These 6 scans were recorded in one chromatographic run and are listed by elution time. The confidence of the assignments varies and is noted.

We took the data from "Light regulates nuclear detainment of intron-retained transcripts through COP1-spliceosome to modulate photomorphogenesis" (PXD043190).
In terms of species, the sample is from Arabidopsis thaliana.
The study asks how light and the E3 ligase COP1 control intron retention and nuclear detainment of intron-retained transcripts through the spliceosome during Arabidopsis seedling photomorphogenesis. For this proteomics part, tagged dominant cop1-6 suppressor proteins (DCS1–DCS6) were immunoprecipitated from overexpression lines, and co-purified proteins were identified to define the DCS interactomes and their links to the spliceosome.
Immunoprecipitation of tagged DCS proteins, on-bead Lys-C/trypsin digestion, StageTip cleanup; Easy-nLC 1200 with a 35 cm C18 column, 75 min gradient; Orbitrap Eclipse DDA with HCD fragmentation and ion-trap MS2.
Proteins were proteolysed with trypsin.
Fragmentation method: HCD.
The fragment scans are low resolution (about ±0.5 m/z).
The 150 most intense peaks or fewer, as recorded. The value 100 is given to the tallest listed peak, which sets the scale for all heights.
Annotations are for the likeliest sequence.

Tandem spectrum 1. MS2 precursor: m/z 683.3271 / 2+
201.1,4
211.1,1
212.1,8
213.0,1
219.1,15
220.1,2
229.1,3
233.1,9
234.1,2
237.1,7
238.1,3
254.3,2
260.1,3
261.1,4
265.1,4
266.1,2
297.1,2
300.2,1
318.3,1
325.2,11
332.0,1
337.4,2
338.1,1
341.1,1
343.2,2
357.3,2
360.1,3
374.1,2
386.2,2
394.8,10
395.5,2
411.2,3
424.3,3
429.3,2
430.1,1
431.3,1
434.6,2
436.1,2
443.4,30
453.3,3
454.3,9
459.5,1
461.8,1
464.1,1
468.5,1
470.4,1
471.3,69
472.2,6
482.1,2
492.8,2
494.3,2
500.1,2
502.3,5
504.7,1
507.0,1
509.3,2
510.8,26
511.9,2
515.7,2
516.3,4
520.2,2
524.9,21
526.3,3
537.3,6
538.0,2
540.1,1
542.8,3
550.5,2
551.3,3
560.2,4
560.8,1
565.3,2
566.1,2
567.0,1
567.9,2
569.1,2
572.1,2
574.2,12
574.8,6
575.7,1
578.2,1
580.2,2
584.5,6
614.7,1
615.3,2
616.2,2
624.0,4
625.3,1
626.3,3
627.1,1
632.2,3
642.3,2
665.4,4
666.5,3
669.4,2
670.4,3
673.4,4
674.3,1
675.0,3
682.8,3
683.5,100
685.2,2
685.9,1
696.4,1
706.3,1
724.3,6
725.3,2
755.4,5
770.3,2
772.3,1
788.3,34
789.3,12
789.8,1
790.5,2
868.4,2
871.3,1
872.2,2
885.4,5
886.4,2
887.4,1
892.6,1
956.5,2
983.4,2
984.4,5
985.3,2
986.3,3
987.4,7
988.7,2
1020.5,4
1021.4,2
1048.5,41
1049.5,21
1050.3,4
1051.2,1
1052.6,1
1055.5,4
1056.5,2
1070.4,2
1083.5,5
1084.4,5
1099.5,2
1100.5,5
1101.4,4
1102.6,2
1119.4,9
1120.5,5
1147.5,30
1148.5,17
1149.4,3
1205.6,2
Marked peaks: y2 219.1; b2-NH3 237.1; b3 325.2; b7²⁺ 394.8; b8²⁺ 443.4; b9²⁺ 524.9; b5 526.3; b10²⁺ 574.2; b6 673.4; b6 iso1 674.3; b7-H2O 770.3; b7 788.3; b7 iso1 789.3; b8-NH3 868.4; b8 885.4; b8 iso1 886.4; b9 1048.5; b9 iso1 1049.5; b10 1147.5; b10 iso1 1148.5
Candidate sequences:
1. RPASNM(ox)DPYVVT (confident)
Modified residues: oxidation on M6
Observed mass: 1364.640 Da

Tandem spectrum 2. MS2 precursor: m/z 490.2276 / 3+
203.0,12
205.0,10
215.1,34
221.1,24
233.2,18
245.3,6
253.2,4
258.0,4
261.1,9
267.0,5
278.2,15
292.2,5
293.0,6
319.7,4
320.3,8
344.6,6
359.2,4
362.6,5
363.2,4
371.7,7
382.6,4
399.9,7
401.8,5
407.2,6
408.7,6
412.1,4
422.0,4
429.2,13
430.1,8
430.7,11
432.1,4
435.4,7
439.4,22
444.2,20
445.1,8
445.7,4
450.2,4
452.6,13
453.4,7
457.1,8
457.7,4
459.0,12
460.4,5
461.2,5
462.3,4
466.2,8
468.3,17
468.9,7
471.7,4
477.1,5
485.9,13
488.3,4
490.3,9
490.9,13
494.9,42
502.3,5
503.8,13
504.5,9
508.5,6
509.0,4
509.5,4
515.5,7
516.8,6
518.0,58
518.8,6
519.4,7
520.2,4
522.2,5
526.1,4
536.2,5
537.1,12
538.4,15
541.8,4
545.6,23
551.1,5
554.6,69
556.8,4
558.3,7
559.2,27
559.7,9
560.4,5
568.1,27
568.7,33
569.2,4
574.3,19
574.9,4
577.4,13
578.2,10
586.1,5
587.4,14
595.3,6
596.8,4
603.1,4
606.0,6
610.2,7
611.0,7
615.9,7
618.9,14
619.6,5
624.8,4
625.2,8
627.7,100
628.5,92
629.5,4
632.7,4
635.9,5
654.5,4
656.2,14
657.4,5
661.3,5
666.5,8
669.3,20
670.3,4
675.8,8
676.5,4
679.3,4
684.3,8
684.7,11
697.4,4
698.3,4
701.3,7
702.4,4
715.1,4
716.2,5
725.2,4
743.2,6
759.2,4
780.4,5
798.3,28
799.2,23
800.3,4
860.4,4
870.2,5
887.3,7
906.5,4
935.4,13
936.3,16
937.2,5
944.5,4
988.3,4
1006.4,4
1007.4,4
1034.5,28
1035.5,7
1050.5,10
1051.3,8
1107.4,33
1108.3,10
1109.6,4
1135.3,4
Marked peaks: b2 215.1; y2 221.1; y7²⁺ 468.3; y9²⁺ 554.6; y10-H2O²⁺ 618.9; b10²⁺ 625.2; y10²⁺ 627.7; b11-H2O²⁺ 666.5; y5 669.3; y5 iso1 670.3; y6 798.3; y7 935.4; y8 1050.5; y8 iso1 1051.3; y9 1107.4; y9 iso1 1108.3
Candidate sequences:
1. TLFGDHERYETT (confident)
Modified residues: none
Observed mass: 1467.661 Da

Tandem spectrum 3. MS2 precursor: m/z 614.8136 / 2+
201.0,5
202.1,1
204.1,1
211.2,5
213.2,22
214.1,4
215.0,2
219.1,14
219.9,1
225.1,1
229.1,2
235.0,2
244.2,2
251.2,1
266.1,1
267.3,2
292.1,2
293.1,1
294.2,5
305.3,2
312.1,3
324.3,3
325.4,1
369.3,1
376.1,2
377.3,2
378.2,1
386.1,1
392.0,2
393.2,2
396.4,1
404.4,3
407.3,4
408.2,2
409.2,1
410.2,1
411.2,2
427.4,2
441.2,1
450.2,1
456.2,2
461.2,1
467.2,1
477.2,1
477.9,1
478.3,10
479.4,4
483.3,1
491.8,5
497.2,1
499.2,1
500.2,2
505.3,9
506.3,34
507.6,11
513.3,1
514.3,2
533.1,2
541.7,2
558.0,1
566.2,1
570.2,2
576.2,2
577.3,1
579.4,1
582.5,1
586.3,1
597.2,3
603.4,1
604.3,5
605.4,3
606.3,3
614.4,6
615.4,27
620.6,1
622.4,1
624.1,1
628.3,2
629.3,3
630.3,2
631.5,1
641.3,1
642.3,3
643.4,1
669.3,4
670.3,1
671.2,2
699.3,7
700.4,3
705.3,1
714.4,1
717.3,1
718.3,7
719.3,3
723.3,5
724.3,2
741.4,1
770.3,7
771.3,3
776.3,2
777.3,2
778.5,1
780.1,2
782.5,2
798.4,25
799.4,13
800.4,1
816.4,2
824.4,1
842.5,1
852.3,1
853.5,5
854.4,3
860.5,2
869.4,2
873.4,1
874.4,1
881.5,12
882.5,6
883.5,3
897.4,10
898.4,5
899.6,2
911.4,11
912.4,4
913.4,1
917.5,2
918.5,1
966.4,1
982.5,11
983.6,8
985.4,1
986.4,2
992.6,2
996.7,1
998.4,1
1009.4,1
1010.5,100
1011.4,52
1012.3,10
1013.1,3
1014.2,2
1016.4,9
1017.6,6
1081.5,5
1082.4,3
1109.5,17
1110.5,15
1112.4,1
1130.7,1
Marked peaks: y2-H2O 201.0; b2 213.2; y2 219.1; b3-H2O 294.2; a5 478.3; b5 506.3; b7 718.3; b7 iso1 719.3; y6 723.3; y6 iso1 724.3; b8 881.5; b8 iso1 882.5; y8 917.5; y8 iso1 918.5; a9 982.5; b9 1010.5; b9 iso1 1011.4; y9 1016.4; y9 iso1 1017.6; a10 1081.5; b10 1109.5; b10 iso1 1110.5
Candidate sequences:
1. VLVGHPDYEVT (confident)
Modified residues: none
Observed mass: 1227.613 Da

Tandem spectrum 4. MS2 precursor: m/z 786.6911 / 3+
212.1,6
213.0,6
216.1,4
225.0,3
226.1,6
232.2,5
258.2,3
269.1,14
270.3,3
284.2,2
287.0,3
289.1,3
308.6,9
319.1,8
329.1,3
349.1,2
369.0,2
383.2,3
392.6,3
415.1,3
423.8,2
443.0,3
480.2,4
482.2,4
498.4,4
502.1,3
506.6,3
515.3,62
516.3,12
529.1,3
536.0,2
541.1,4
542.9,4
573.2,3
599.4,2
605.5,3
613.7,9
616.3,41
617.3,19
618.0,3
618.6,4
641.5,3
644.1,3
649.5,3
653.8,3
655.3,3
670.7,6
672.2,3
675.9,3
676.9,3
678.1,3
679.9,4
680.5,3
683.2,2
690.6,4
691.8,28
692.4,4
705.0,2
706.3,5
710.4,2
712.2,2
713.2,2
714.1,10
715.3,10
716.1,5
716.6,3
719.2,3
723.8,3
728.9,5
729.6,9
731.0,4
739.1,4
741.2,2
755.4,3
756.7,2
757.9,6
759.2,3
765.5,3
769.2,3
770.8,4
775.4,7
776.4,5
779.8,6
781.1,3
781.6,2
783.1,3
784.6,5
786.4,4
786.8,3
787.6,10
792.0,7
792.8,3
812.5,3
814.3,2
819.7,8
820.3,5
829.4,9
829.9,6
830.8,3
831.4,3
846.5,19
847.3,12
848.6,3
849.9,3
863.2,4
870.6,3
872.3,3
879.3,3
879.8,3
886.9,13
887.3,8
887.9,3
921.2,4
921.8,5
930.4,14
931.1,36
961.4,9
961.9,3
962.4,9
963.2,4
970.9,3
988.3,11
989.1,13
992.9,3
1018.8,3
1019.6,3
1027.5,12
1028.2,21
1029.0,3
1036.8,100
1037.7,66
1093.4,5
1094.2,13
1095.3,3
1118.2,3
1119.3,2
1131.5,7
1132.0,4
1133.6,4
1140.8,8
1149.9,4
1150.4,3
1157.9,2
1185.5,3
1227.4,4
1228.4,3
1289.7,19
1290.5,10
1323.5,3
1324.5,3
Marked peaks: y2 232.2; b3-H2O 269.1; y6²⁺ 308.6; y3 319.1; y5 515.3; y5 iso1 516.3; y6 616.3; y6 iso1 617.3; y14²⁺ 714.1; y7 715.3; y7 iso1 716.1; y22³⁺ 729.6; y17²⁺ or y8-NH3 829.4; y8 846.5; y8 iso1 847.3; y18²⁺ 886.9; y19²⁺ 930.4; y9 961.4; b20-NH3²⁺ or b20-H2O²⁺ 962.4; y20²⁺ 988.3; y21-H2O²⁺ 1027.5; y21²⁺ 1036.8; b13 1227.4; b13 iso1 1228.4; y13 1289.7
Candidate sequences:
1. ATNPDSN(deam)GSSHGTGLDMVTPVSGR (tentative)
Observed mass: 2357.051 Da

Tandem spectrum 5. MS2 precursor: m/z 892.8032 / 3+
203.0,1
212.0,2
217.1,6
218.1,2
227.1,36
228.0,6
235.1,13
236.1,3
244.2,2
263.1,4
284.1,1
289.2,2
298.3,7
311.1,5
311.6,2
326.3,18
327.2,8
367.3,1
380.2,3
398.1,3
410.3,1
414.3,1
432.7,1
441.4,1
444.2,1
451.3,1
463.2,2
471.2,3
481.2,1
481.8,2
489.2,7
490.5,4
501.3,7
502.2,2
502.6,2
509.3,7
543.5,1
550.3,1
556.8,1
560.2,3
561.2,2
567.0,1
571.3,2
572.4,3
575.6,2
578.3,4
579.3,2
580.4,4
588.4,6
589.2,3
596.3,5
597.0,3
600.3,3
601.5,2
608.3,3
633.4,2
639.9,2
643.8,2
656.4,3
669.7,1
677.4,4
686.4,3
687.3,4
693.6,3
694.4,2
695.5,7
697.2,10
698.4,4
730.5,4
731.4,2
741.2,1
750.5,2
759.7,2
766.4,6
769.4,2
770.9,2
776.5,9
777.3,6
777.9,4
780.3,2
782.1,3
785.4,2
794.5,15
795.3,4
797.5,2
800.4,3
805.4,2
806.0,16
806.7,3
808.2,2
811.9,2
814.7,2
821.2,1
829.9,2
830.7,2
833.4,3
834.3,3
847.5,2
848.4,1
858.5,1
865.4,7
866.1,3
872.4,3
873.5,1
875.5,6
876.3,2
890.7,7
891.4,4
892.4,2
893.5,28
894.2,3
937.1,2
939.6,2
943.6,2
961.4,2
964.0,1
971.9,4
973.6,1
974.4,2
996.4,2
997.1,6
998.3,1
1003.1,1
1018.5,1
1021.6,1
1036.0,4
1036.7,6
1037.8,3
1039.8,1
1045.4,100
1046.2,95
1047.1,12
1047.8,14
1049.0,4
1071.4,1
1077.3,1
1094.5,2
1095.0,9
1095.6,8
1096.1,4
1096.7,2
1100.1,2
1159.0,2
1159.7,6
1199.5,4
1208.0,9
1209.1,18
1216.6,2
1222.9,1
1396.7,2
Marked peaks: a2 235.1; b2 263.1; y3 289.2; b4-H2O 471.2; b4 489.2; y5 501.3; y5 iso1 502.2; y6 572.4; b5 588.4; b5 iso1 589.2; y7 686.4; y21³⁺ 697.2; y8 785.4; y17²⁺ 833.4; y9 872.4; y9 iso1 873.5; y21²⁺ 1045.4; y22²⁺ 1095.0; y24²⁺ 1208.0
Candidate sequences:
1. DFPEVPNVLLRPTPGATSVNAPDAAK (confident)
Modified residues: none
Observed mass: 2675.388 Da

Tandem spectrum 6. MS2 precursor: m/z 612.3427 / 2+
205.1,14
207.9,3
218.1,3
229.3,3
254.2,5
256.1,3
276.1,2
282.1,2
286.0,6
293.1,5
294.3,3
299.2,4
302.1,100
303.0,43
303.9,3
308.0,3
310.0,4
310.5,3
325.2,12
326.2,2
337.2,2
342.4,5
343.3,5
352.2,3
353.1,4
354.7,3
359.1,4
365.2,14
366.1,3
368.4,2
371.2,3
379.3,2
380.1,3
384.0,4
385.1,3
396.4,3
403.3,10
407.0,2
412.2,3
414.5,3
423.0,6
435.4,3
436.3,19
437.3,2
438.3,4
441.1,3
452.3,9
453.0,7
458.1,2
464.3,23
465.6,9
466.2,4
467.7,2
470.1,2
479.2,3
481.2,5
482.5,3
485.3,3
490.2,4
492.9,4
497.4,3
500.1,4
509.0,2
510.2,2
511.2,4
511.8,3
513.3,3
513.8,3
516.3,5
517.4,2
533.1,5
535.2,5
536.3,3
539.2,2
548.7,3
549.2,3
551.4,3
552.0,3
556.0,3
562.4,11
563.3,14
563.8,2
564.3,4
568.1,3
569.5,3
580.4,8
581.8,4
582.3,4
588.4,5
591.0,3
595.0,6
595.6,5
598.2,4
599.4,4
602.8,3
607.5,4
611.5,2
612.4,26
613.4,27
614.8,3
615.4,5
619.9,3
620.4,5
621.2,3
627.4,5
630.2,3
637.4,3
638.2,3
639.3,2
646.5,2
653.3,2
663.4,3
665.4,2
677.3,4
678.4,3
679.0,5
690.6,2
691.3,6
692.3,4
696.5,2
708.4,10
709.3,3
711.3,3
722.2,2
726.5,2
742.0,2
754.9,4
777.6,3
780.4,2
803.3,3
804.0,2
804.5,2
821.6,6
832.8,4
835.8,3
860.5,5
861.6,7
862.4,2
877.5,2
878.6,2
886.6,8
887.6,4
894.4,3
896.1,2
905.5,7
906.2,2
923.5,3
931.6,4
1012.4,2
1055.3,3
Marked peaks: y1 205.1; y2 302.1; b3 325.2; b4-NH3 365.2; b4-NH3 iso1 366.1; y3 403.3; b5-NH3 464.3; y4 516.3; y4 iso1 517.4; b6-H2O 562.4; b6-NH3 563.3; b6 580.4; b7-NH3 620.4; b7 637.4; b8-NH3 691.3; b8 708.4; b8 iso1 709.3; b9 821.6; b10-NH3 905.5
Candidate sequences:
1. QPVGVVGAITPW (confident)
Modified residues: none
Observed mass: 1222.671 Da